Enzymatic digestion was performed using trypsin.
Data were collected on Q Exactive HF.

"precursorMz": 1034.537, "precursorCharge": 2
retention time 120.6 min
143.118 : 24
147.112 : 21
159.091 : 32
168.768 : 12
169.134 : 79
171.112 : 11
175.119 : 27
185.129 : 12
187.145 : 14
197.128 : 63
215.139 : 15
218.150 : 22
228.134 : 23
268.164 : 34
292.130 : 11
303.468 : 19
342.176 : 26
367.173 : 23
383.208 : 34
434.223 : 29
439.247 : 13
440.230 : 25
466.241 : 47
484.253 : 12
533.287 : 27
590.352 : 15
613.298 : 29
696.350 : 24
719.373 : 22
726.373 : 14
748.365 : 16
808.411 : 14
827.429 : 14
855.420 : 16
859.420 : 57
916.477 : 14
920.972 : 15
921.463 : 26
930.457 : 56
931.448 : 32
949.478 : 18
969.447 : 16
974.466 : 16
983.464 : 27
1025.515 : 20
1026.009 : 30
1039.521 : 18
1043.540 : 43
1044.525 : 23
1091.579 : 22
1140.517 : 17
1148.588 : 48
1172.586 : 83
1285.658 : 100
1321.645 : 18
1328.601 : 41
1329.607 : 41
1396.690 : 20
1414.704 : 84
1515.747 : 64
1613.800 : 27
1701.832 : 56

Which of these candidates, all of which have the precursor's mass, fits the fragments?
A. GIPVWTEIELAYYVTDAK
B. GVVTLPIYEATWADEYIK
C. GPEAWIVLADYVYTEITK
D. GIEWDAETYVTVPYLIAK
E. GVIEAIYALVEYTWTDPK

A - GIPVWTEIELAYYVTDAK. The counts of b and y ions that match are 17 for A, 2 for B, 1 for C, 4 for D and 1 for E.

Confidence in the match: 0.99
Fragment annotation: a2 143.118 | y1 147.112 | immonium W 159.091 | internal PV-CO 169.134 | b2 171.112 | internal LA 185.129 | internal PV 197.128 | y2 218.150 | b3 268.164 | internal PVW 383.208 | y4 434.223 | internal PVWT 484.253 | y5 533.287 | internal PVWTE 613.298 | y6 696.350 | y7 859.420 | y8 930.457 | y16^2 949.478 | b9 1025.515 | precursor-NH3^2 1026.009 | y9 1043.540 | y10 1172.586 | y11 1285.658 | y12-H2O 1396.690 | y12 1414.704 | y13 1515.747 | y14 1701.832